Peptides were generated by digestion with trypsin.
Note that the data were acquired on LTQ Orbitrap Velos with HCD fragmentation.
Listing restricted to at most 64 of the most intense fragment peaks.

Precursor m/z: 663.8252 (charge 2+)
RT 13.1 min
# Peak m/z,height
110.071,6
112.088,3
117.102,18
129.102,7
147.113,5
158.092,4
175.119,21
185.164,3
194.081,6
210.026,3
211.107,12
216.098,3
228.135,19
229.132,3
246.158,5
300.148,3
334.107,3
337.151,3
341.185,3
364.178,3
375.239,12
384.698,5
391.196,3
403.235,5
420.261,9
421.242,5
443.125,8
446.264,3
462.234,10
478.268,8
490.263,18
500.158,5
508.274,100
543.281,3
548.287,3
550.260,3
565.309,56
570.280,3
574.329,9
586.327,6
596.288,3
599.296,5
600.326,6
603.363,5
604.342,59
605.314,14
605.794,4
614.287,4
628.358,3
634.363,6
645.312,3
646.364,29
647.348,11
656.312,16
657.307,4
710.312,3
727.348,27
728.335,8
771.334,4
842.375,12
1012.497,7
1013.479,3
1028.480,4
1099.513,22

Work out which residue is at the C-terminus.
Alanine, symbol A.

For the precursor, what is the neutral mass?
That works out to 1325.636 Da: (m/z − 1.00728) × 2.

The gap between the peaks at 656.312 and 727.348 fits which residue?
The residue mass of alanine (A) is 71.037, which matches the gap of 71.036.

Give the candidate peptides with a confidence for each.
VQSGLDAGHSERA - 0.99

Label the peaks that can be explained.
[(727.348, "y7"), (1099.513, "y11"), (228.135, "b2"), (656.312, "y6"), (842.375, "y8"), (211.107, "b2-NH3"), (462.234, "y4"), (110.071, "H immonium"), (599.296, "y5"), (246.158, "y2"), (614.287, "y12 2+"), (229.132, "y2-NH3"), (364.178, "y7 2+"), (550.260, "y11 2+"), (112.088, "R-NH3 immonium")]

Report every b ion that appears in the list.
b2.

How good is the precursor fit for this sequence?
The calculated m/z is 663.8235, so the error is +2.6 ppm.

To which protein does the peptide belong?
Alpha-crystallin A chain (Cryaa, P24622), residues 169 to 181.